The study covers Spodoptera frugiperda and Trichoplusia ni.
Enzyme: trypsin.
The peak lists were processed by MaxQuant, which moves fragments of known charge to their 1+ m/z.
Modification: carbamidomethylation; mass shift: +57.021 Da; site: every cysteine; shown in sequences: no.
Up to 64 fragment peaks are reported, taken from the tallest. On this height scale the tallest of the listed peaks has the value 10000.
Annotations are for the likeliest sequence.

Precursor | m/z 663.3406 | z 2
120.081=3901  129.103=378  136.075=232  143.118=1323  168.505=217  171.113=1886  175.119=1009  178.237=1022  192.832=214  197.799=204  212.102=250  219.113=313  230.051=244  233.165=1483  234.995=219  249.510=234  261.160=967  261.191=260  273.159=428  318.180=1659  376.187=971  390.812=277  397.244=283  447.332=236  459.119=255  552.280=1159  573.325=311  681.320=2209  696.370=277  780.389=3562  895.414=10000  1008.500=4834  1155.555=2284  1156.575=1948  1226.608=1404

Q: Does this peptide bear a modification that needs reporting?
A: The answer is no.

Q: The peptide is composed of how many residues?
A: 11 residues long.

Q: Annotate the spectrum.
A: 175.119 = y_1 +R | 552.280 = y_4 +TFE | 681.320 = y_5 +E | 780.389 = y_6 +V | 895.414 = y_7 +D | 1008.500 = y_8 +L | 1155.555 = y_9 +F | 1226.608 = y_10 +A | 171.113 = b_2 +VA | 318.180 = b_3 +F | 143.118 = a_2 | 219.113 = int AF | 233.165 = int FL-CO | 261.160 = int FL | 376.187 = int FLD | 120.081 = immonium F

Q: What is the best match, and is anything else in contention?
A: VAFLDVETFER, confident, 99%

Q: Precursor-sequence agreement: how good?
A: The mass error is +0.2 ppm, as the calculated m/z is 663.3404.

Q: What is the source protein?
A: cAMP-dependent protein kinase type II regulatory subunit (LOC118266314, A0A2H1V1E6, Spodoptera frugiperda), residues 340 to 350 (other genes whose proteins hold it: 1).